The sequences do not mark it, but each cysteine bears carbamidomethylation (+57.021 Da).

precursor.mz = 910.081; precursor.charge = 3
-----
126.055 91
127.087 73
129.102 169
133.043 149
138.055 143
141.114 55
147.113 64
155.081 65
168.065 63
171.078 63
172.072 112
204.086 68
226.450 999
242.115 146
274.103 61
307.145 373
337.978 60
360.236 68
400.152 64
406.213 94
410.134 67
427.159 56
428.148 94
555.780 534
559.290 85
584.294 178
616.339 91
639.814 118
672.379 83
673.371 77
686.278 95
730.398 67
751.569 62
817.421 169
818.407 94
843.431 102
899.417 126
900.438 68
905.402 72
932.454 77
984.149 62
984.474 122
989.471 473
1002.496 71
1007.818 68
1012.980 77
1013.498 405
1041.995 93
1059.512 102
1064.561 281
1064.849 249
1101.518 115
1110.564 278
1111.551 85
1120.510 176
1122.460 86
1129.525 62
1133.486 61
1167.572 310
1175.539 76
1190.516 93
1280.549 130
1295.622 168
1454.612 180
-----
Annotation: 147.113 -> y1 | 307.145 -> y2 | 406.213 -> y3 | 616.339 -> y5 | 673.371 -> y6 | 730.398 -> y7 | 817.421 -> y8 | 932.454 -> y9 | 989.471 -> y10 | 1120.510 -> y11 | 1280.549 -> y12 | 1454.612 -> y14 | 559.290 -> b5 | 672.379 -> b6 | 1175.539 -> b12 | 129.102 -> y1-H2O | 1013.498 -> b10-H2O | 1101.518 -> b11-NH3 | 133.043 -> imm C(cam)
Candidate sequences:
1. IKDAMICAGASGVSSCMGDSGGPLVCK - 99%
Modified residues: only the fixed ones
Matched intensity: 33%
Protein's organism: Bos taurus
Measured neutral mass: 2727.221 Da
Residues whose order the peaks leave open: I1-M5, C7-G12, P23-L24

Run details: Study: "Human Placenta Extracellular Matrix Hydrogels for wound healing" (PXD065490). The sample originates from Homo sapiens. The sample: material: decellularized placental extracellular matrix. Digested with trypsin. Instrument: Orbitrap Exploris 480.